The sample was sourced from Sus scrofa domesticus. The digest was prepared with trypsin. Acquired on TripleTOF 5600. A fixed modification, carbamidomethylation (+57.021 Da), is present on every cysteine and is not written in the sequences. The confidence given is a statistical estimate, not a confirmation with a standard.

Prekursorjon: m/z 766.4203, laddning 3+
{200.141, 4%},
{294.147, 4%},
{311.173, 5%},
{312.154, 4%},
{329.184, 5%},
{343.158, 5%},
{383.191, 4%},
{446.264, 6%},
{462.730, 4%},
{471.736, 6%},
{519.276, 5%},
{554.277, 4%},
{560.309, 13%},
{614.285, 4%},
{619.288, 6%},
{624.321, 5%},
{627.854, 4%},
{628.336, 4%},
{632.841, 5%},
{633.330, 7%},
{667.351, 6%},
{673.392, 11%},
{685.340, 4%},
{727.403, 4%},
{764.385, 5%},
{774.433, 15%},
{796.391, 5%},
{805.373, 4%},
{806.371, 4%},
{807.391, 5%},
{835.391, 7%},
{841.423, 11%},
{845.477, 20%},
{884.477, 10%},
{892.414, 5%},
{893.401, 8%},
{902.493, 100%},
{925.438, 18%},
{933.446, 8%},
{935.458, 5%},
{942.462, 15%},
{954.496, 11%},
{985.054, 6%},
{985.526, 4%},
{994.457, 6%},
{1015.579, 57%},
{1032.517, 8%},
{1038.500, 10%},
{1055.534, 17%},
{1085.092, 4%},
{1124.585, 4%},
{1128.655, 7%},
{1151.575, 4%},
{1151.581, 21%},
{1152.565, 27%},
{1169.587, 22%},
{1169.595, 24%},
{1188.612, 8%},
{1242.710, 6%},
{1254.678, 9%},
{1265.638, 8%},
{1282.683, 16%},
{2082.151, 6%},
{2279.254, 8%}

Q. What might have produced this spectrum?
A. QSIAQREEINILGATLNDLAK, near certain, 99%

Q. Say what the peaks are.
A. 200.141 = y2-H2O; 311.173 = b3-H2O; 312.154 = b3-NH3; 329.184 = b3; 383.191 = b4-NH3; 446.264 = y4; 462.730 = b8-H2O²⁺; 471.736 = b8²⁺; 519.276 = b9-H2O²⁺; 560.309 = y5; 632.841 = b11-H2O²⁺; 633.330 = b11-NH3²⁺; 667.351 = b6-NH3; 673.392 = y6; 774.433 = y7; 796.391 = b7-NH3; 845.477 = y8; 884.477 = y9-H2O; 902.493 = y9; 925.438 = b8-NH3; 942.462 = b8; 985.054 = y18²⁺; 1015.579 = y10; 1055.534 = b9; 1085.092 = y20²⁺; 1128.655 = y11; 1151.581 = b10-H2O; 1152.565 = b10-NH3; 1169.587 = b10; 1242.710 = y12; 1254.678 = a11; 1265.638 = b11-NH3; 1282.683 = b11; 2082.151 = y19

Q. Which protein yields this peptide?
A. Testis specific 10 (TSGA10, A0A8D1HWX1), residues 442 to 462.